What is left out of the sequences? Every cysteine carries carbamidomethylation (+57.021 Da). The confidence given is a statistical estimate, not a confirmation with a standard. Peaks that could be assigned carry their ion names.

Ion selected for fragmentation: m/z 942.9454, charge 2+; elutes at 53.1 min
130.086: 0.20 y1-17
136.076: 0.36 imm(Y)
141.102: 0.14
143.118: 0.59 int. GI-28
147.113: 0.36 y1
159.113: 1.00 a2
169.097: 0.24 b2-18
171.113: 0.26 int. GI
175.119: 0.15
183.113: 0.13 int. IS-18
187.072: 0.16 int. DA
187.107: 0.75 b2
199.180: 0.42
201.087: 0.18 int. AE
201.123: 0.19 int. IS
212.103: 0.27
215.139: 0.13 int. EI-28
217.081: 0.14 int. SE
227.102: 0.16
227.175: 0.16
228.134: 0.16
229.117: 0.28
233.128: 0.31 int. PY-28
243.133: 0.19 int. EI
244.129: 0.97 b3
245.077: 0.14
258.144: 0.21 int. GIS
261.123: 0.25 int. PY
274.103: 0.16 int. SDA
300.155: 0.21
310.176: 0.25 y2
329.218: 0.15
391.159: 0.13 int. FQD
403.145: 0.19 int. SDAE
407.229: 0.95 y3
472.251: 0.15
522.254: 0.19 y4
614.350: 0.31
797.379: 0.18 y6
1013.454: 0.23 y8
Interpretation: SVGISDAEISEFQDPYK (0.99)
Mods: none; Molecular formula: C83H125N19O31; Calculated mass: 1883.8789 Da; Share of listed intensity explained: 77%; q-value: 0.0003; Neutral mass: 1883.876 Da; Residues whose order the peaks leave open: S1-V2, I4-I9, S10-E11, F12-Q13

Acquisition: Proteins were digested with trypsin. The method of fragmentation was HCD.